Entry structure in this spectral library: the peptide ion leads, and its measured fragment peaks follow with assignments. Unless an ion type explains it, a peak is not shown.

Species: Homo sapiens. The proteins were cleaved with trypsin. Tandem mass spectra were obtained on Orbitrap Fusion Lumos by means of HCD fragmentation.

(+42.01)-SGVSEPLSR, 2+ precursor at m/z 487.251
102.05 [348] (a_1)
129.10 [2986] (int GV-CO)
157.10 [479] (int GV)
159.08 [382] (a_2)
169.06 [1290] (b_2-H2O)
173.13 [2139] (int LS-CO)
175.12 [1432] (y_1)
183.11 [355] (int LS-H2O)
183.15 [510] (int PL-CO)
187.07 [339] (b_2)
189.09 [300] (int SE-CO)
201.12 [1456] (int LS)
211.14 [368] (int PL)
217.08 [326] (int SE)
228.13 [311] (y_4-NH3^2+)
236.65 [580] (y_4^2+)
245.12 [354] (y_2-NH3)
258.14 [1964] (a_3)
262.15 [502] (y_2)
286.14 [737] (b_3)
355.16 [328] (b_4-H2O)
455.26 [1431] (y_4-NH3)
472.29 [6606] (y_4)
583.32 [391] (y_5-H2O)
601.33 [2423] (y_5)
670.35 [371] (y_6-H2O)
688.36 [10000] (y_6)
787.43 [422] (y_7)
844.45 [449] (y_8)
P(correct): 99%

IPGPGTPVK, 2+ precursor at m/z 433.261
127.09 [2034] (int PG-CO)
129.10 [1982] (y_1-H2O)
130.09 [2474] (y_1-NH3)
147.11 [3989] (y_1)
155.08 [4160] (int PG)
169.13 [974] (int PV-CO)
183.15 [1312] (a_2)
197.13 [876] (int PV)
211.14 [561] (b_2)
238.12 [892] (int PGT-H2O)
246.18 [599] (y_2)
256.13 [735] (int PGT)
290.68 [276] (y_6-H2O^2+)
299.68 [3950] (y_6^2+)
309.16 [808] (int PGPG)
313.15 [554] (int GPGT)
325.22 [471] (y_3-H2O)
343.23 [6377] (y_3)
367.71 [464] (y_8-H2O^2+)
376.72 [5815] (y_8^2+)
410.20 [2192] (int PGPGT)
424.25 [288] (precursor-H2O^2+)
426.27 [318] (y_4-H2O)
444.28 [668] (y_4)
452.25 [602] (int PGTPV)
483.29 [443] (y_5-H2O)
501.30 [1192] (y_5)
505.28 [385] (b_6-H2O)
507.26 [274] (int PGPGTP)
523.29 [417] (b_6)
580.35 [934] (y_6-H2O)
598.36 [5605] (y_6)
620.34 [362] (b_7)
637.37 [1506] (y_7-H2O)
655.38 [10000] (y_7)
734.42 [652] (y_8-H2O)
752.43 [3506] (y_8)
P(correct): 99%

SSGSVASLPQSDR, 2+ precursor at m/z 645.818
145.06 [349] (int SG)
147.08 [613] (a_2)
157.06 [516] (b_2-H2O)
158.09 [378] (y_1-NH3)
175.07 [1290] (b_2)
175.12 [2354] (y_1)
214.08 [1663] (b_3-H2O)
226.12 [1009] (int PQ)
232.09 [668] (b_3)
273.12 [267] (y_2-NH3)
291.13 [302] (a_4)
301.11 [2416] (b_4-H2O)
313.15 [553] (int PQS)
319.12 [1054] (b_4)
377.18 [296] (y_3)
390.20 [491] (a_5)
400.18 [1072] (b_5-H2O)
418.19 [348] (b_5)
471.22 [422] (b_6-H2O)
584.28 [316] (y_5-H2O)
585.26 [1176] (y_5-NH3)
602.29 [7700] (y_5)
715.37 [1748] (y_6)
802.41 [6206] (y_7)
855.43 [414] (y_8-H2O)
873.44 [10000] (y_8)
972.51 [2390] (y_9)
1059.54 [734] (y_10)
1116.56 [848] (y_11)
P(correct): 99%

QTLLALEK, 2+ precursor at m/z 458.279
101.07 [1429] (a_1)
102.06 [1513] (imm. E)
129.10 [7232] (y_1-H2O)
130.09 [5089] (y_1-NH3)
147.11 [10000] (y_1)
212.10 [2321] (b_2-H2O)
258.15 [4270] (y_2-H2O)
276.16 [3759] (y_2)
298.21 [1678] (int LLA)
325.19 [1444] (b_3-H2O)
371.23 [2024] (y_3-H2O)
389.24 [3821] (y_3)
438.27 [1999] (b_4-H2O)
449.27 [1354] (precursor-H2O^2+)
460.28 [5844] (y_4)
509.31 [4346] (b_5-H2O)
573.36 [3778] (y_5)
622.39 [1030] (b_6-H2O)
686.44 [1504] (y_6)
751.43 [1647] (b_7-H2O)
P(correct): 99%